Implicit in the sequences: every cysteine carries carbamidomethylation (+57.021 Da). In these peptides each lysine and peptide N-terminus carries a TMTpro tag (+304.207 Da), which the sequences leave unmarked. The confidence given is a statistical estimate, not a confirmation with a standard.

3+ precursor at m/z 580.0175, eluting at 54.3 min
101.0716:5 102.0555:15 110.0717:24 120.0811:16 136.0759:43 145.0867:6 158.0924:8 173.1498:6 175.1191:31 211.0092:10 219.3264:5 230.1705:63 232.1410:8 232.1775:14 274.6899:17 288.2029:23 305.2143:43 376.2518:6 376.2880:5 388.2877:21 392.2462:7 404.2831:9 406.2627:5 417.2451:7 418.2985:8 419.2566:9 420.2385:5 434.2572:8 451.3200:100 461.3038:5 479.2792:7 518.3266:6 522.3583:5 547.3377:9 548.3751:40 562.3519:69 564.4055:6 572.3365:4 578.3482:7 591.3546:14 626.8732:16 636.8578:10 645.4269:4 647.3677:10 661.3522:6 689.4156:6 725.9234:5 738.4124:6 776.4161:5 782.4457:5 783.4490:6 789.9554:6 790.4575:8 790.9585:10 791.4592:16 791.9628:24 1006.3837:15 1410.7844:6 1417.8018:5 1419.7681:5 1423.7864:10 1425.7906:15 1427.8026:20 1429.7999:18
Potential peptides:
  VNELKEEIR - probable, 90%
Mods: only the fixed ones
Chemical formula: C64[13C]14H134N16[15N]4O23
Monoisotopic mass: 1737.0282 Da
Precursor mass error: +1.4 ppm
Intensity explained: 17%
Bonds covered: 6 of 8
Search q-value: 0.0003
Measured neutral mass: 1737.031 Da
Peak identities: [(102.06, "immonium E"), (158.09, "y1-NH3"), (175.12, "y1"), (288.20, "y2"), (305.21, "cleaved tag"), (376.29, "a1"), (404.28, "b1"), (417.25, "y3"), (518.33, "b2"), (647.37, "b3"), (725.92, "b7(2+)")]

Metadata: Sample organism: Arabidopsis thaliana. Conditions of this sample: material: seedlings; medium: MS solid medium. The protease used was trypsin. Acquisition details: instrument Q Exactive HF, fragmentation HCD.